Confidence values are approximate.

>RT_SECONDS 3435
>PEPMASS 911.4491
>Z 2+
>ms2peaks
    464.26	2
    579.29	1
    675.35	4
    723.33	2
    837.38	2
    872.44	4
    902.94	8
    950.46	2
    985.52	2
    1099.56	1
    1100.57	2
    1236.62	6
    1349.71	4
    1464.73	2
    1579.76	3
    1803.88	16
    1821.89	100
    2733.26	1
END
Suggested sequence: ELDDLHNIGHVDAAFR
Reliability: 0.99
Formula: C79H120N24O26
Explained intensity: 85%
Bond coverage: 9 of 15
Protein: Hemopexin (hpxb, A0A8D0ARE1)
Observed mass: 1820.884 Da
Residues whose order the peaks leave open: E1-L2, G9-V11, A13-R16
Labelled peaks: 464.26 = y4 | 579.29 = y5 | 872.44 = y8 | 985.52 = y9 | 1099.56 = y10 | 1236.62 = y11 | 1349.71 = y12 | 675.35 = y12(2+) | 1464.73 = y13 | 1579.76 = y14 | 723.33 = b6 | 837.38 = b7 | 950.46 = b8 | 1821.89 = parent | 1100.57 = y10+i

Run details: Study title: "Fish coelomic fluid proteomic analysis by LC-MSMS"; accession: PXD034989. Cleaved with trypsin. Spectrometer: timsTOF Pro.